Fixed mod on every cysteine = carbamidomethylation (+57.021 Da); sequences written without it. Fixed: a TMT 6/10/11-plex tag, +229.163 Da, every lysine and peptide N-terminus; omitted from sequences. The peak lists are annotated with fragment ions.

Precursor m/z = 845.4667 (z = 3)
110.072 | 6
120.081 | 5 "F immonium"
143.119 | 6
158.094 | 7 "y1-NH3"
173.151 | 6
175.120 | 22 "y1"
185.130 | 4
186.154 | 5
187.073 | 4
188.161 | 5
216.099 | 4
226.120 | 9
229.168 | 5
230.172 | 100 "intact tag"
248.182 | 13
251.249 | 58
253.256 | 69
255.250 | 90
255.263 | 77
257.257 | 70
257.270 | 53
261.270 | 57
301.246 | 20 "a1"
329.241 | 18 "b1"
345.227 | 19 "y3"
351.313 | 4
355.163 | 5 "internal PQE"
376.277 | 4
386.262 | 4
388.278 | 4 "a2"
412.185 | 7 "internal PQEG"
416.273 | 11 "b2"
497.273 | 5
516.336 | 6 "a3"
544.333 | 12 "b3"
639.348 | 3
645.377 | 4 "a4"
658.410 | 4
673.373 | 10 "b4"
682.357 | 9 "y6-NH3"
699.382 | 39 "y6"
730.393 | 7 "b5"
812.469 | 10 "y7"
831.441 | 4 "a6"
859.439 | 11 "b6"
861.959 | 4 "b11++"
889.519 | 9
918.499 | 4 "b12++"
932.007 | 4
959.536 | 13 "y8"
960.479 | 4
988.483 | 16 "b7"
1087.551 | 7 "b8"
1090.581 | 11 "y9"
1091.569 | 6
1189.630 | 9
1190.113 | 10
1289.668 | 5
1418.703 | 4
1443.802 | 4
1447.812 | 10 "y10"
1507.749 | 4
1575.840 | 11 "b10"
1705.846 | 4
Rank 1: VSQEGEEVKMFLPQEGIR (99%)
Monoisotopic mass: 2533.3616 Da
Intensity explained: 39%
Bond coverage: 14 of 17
Protein match: Vitellogenin (MGAL_10B083961, A0A8B6F3S5)
Position in protein: 2361-2378

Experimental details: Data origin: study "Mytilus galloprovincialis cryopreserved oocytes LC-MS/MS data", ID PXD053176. Organism: Mytilus galloprovincialis. The sample: material: oocytes; multiplexed conditions: seawater control, DMSO 1.5 M, ethylene glycol 1.5 M, each cryoprotectant with flash freezing or monitored slow freezing; fraction: 8. For digestion, trypsin was used. Analysis was carried out on LTQ Orbitrap Elite.